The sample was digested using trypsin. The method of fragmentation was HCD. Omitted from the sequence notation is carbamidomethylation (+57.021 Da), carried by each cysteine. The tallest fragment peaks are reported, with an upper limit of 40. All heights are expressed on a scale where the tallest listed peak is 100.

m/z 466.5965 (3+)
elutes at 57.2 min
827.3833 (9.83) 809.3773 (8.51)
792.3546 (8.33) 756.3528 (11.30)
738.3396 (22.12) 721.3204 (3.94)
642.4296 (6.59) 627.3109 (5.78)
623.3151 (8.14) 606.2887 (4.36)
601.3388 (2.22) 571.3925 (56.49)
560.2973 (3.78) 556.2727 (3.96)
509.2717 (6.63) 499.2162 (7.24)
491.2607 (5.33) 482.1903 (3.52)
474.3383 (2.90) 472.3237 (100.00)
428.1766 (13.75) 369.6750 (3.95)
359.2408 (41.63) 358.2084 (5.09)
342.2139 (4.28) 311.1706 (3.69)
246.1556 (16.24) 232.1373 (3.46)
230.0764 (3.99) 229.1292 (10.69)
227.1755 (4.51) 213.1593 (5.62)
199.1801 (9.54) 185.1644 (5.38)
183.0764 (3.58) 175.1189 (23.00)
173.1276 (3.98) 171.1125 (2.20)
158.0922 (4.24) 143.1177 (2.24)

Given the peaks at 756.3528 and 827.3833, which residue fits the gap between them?
Between the peaks lies a gap of 71.0305, matching alanine (A), for which the residue mass is 71.0371.

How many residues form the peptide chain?
Number of residues: 13.

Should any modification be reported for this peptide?
No reportable modification.

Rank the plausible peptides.
EAKPTNDAVLIAR
Match probability: 0.99
Alternative assignments: n/a

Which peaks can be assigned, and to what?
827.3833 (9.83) [b8] 809.3773 (8.51) [b8-H2O]
792.3546 (8.33) [?] 756.3528 (11.30) [b7]
738.3396 (22.12) [b7-H2O] 721.3204 (3.94) [?]
642.4296 (6.59) [y6] 627.3109 (5.78) [?]
623.3151 (8.14) [b6-H2O] 606.2887 (4.36) [?]
601.3388 (2.22) [?] 571.3925 (56.49) [y5]
560.2973 (3.78) [?] 556.2727 (3.96) [?]
509.2717 (6.63) [b5-H2O] 499.2162 (7.24) [internal PTNDA]
491.2607 (5.33) [?] 482.1903 (3.52) [?]
474.3383 (2.90) [?] 472.3237 (100.00) [y4]
428.1766 (13.75) [internal PTND] 369.6750 (3.95) [b7-H2O++]
359.2408 (41.63) [y3] 358.2084 (5.09) [?]
342.2139 (4.28) [y3-NH3] 311.1706 (3.69) [b3-H2O]
246.1556 (16.24) [y2] 232.1373 (3.46) [?]
230.0764 (3.99) [internal ND] 229.1292 (10.69) [y2-NH3]
227.1755 (4.51) [internal LI] 213.1593 (5.62) [internal VL]
199.1801 (9.54) [internal LI-CO] 185.1644 (5.38) [internal VL-CO]
183.0764 (3.58) [b2-H2O] 175.1189 (23.00) [y1]
173.1276 (3.98) [?] 171.1125 (2.20) [internal AV]
158.0922 (4.24) [y1-NH3] 143.1177 (2.24) [internal AV-CO]

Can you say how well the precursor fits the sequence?
The expected m/z is 466.5964, making the error +0.2 ppm.

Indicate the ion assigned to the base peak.
The signal at m/z 472.3237 is annotated y4: the last 4 residues (LIAR), charge 1+.